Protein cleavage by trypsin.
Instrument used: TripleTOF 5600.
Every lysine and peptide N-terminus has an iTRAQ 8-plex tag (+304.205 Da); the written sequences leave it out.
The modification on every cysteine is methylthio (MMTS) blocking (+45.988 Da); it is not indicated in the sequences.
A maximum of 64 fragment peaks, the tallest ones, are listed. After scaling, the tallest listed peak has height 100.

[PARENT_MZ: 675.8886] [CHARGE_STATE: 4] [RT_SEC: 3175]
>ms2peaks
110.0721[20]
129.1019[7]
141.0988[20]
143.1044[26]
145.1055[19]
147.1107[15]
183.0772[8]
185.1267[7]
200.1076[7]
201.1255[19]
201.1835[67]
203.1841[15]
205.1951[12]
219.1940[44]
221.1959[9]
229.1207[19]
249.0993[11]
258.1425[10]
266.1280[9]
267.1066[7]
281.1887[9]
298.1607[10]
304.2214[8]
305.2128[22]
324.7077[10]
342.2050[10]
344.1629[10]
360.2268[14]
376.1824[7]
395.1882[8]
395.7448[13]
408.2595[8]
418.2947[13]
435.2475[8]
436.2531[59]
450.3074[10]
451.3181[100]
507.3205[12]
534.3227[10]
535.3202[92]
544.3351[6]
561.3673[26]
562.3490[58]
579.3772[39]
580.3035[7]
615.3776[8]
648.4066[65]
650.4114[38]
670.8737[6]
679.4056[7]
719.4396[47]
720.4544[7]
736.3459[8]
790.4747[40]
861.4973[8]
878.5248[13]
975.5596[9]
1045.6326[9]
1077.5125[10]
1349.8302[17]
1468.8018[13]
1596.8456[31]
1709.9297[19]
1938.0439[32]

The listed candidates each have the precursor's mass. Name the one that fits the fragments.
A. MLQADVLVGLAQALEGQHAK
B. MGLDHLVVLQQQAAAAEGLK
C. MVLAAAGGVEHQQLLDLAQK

The answer is C. Series b and y, matched ions: 2 for A, 2 for B and 14 for C.

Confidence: near certain, 99%
Matched peaks: 110.07 -> imm H, 185.13 -> int(LA), 249.10 -> int(EH-H2O), 267.11 -> int(EH), 305.21 -> intact tag, 342.21 -> int(LLD), 408.26 -> a(1)+, 436.25 -> b(1)+, 451.32 -> y(1)+, 535.32 -> b(2)+, 544.34 -> y(7)-NH3++, 561.37 -> y(2)-H2O+, 562.35 -> y(2)-NH3+, 579.38 -> y(2)+, 648.41 -> b(3)+, 650.41 -> y(3)+, 670.87 -> b(11)++, 719.44 -> b(4)+, 790.47 -> b(5)+, 861.50 -> y(5)-NH3+, 878.52 -> y(5)+, 975.56 -> b(8)+, 1596.85 -> b(13)+, 1709.93 -> b(14)+, 1938.04 -> b(16)+